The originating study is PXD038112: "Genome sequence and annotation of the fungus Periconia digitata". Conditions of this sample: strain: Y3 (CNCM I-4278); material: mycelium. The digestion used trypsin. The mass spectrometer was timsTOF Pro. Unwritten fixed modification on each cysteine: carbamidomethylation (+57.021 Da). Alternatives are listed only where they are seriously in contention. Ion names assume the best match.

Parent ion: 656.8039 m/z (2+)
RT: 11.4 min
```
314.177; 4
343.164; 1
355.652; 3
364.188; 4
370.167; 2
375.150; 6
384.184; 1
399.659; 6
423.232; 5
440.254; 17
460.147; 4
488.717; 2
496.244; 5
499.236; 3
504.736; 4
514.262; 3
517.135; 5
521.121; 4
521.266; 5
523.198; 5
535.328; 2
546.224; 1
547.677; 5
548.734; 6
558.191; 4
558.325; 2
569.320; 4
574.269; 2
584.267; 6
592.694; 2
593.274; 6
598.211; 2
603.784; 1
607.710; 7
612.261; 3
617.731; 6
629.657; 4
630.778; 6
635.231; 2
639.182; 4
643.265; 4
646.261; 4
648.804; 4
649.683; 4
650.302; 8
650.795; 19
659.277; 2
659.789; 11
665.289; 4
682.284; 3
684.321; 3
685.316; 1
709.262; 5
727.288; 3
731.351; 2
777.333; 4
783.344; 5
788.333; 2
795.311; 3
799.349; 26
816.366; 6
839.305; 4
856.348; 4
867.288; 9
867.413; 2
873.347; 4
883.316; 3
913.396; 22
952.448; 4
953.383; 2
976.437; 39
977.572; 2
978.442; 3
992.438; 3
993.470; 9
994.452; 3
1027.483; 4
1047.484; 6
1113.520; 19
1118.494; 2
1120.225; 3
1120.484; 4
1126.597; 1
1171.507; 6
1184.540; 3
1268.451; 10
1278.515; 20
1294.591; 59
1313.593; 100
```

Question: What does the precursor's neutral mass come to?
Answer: It comes to 1311.593 Da, via (m/z − 1.00728) × 2.

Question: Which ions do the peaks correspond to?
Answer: [(440.254, "y4"), (684.321, "y6"), (799.349, "y7"), (913.396, "y8"), (1113.520, "y10"), (1184.540, "y11"), (514.262, "b5"), (873.347, "b8"), (423.232, "y4-NH3"), (504.736, "y9-H2O++"), (548.734, "y10-NH3++"), (584.267, "y11-NH3++"), (496.244, "b5-H2O"), (612.261, "b6-NH3"), (727.288, "b7-NH3"), (953.383, "b9-NH3"), (1120.484, "b11-H2O")]

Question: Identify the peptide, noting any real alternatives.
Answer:
  QASLNDDEPPAR (0.99)

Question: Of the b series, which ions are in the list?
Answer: b5 and b8.